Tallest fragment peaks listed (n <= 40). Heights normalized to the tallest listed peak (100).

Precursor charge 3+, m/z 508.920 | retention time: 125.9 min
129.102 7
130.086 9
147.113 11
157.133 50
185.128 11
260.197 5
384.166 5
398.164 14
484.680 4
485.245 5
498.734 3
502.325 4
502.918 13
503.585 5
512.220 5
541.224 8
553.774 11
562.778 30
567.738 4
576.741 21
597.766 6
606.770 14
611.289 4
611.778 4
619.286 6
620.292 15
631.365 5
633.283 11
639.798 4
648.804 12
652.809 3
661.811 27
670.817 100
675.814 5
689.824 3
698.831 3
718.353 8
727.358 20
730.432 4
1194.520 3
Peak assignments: 670.817: y12++; 157.133: a2; 562.778: y10++; 661.811: y12-H2O++; 727.358: y13++; 620.292: y11++; 502.918: precursor-H2O+++; 185.128: b2; 553.774: y10-H2O++; 147.113: y1; 130.086: y1-NH3; 718.353: y13-H2O++; 129.102: y1-H2O; 485.245: y13+++; 260.197: y2; 631.365: y5; 611.289: y11-H2O++; 730.432: y6; 611.778: y11-NH3++; 502.325: y4
Peptide: ALTDAGVEVEELLK, carrying a calcium ion in place of two protons (+37.947 Da) at an undetermined site
Probability correct: 0.90
Protein's organism: Enterocloster citroniae
Precursor neutral mass: 1523.738 Da

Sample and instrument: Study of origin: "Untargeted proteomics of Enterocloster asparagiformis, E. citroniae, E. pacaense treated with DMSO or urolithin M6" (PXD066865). The enzyme used for digestion was trypsin. The measurements were made on Orbitrap Fusion.